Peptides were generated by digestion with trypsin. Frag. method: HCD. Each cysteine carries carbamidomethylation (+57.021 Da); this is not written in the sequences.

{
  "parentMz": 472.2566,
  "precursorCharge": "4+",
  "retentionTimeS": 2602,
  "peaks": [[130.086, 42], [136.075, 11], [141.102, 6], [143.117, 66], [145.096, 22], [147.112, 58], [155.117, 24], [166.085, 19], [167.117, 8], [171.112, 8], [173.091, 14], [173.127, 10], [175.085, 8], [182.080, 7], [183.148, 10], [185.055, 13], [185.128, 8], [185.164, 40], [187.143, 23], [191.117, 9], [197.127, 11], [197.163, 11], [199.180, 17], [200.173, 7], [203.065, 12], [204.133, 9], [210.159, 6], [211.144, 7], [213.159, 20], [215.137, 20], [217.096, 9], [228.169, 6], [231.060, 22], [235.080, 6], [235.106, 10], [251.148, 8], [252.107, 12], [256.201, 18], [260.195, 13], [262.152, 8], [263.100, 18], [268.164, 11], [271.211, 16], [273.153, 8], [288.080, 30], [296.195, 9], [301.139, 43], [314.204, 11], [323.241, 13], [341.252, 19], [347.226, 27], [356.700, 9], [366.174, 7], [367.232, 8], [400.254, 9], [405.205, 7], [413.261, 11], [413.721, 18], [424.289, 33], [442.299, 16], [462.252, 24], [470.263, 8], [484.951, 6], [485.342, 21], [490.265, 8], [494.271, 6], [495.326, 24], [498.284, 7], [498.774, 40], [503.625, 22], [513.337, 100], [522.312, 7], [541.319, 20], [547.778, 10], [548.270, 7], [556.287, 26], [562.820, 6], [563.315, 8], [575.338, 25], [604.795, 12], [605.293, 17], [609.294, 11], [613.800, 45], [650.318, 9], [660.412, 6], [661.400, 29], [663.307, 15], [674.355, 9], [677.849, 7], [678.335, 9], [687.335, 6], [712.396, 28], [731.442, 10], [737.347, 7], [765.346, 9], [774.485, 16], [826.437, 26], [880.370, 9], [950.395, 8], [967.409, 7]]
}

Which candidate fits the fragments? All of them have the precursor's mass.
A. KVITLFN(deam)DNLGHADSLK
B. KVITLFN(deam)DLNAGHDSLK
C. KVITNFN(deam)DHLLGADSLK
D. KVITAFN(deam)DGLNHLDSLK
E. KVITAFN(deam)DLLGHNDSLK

KVITAFN(deam)DGLNHLDSLK, listed as D. Matching the b and y ions to the spectrum gives 7 for A, 7 for B, 7 for C, 18 for D and 13 for E.

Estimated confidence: 99%
Ions assigned: 513.337 = b5, 143.117 = int GL-CO, 147.112 = y1, 613.800 = y11++, 130.086 = y1-NH3, 185.164 = int VI-CO, 498.774 = y9++, 424.289 = b4-H2O, 288.080 = int N(deam)DG, 712.396 = y6, 347.226 = y3, 556.287 = y10++, 826.437 = y7, 575.338 = y5, 495.326 = b5-H2O, 462.252 = y4, 187.143 = int IT-CO, 231.060 = int N(deam)D, 145.096 = int TA-CO, 485.342 = a5, 213.159 = int VI, 215.137 = int IT, 341.252 = b3, 413.721 = y7++, 263.100 = int FN(deam), 605.293 = y11-NH3++, 442.299 = b4, 173.091 = int TA, 260.195 = y2, 323.241 = b3-H2O, 185.055 = int DS-H2O, 203.065 = int DS, 252.107 = int NH, 604.795 = y11-H2O++, 314.204 = int VIT, 197.127 = int IT-H2O, 547.778 = y10-NH3++, 235.106 = int FN(deam)-CO, 356.700 = y6++, 296.195 = int VIT-H2O, 678.335 = y12-H2O++, 251.148 = int HL, 171.112 = int GL, 490.265 = y9-NH3++, 470.263 = y8++, 366.174 = int HLD, 200.173 = a2, 211.144 = b2-NH3, 405.205 = y7-NH3++, 228.169 = b2, 687.335 = y12++, 210.159 = b2-H2O